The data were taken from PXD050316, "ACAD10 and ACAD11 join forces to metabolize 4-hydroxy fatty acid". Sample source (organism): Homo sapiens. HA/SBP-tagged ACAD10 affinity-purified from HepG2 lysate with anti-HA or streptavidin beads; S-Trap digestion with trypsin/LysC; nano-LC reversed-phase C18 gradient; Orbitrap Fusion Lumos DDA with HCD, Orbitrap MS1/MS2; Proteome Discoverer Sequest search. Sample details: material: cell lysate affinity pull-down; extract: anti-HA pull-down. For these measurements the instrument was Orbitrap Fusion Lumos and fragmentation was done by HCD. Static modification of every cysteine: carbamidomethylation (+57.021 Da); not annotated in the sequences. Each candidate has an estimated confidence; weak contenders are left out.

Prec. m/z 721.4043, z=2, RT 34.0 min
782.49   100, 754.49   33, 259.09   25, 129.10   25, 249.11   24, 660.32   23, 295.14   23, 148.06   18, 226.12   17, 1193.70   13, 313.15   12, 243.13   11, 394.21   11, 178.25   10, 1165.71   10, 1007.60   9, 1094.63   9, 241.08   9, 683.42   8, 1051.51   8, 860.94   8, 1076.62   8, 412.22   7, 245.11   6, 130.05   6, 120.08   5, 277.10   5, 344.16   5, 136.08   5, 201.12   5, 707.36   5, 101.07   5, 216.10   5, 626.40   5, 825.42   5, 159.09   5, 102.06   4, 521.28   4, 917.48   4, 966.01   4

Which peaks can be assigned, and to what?
mz,ion
148.06,y1
249.11,y2
660.32,y6
626.40,b6
683.42,b7
782.49,b8
1007.60,b10
1094.63,b11
1193.70,b12
130.05,y1-H2O
1076.62,b11-H2O
754.49,a8
1165.71,a12
201.12,int VT
216.10,int QS
226.12,int PQ
295.14,int PQS-H2O
313.15,int PQS
412.22,int VPQS
101.07,imm Q
102.06,imm E

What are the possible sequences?
RAITIAGVPQSVTE
Confidence in the match: 99%

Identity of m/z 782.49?
m/z 782.49 corresponds to b8, i.e. the first 8 residues (RAITIAGV), charge 1+.

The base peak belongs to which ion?
The annotation at m/z 782.49 is b8, which stands for the first 8 residues (RAITIAGV), charge 1+.

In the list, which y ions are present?
y1, y2 and y6.

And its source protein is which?
Poly(rC)-binding protein 1 (PCBP1, Q15365), residues 144 to 157.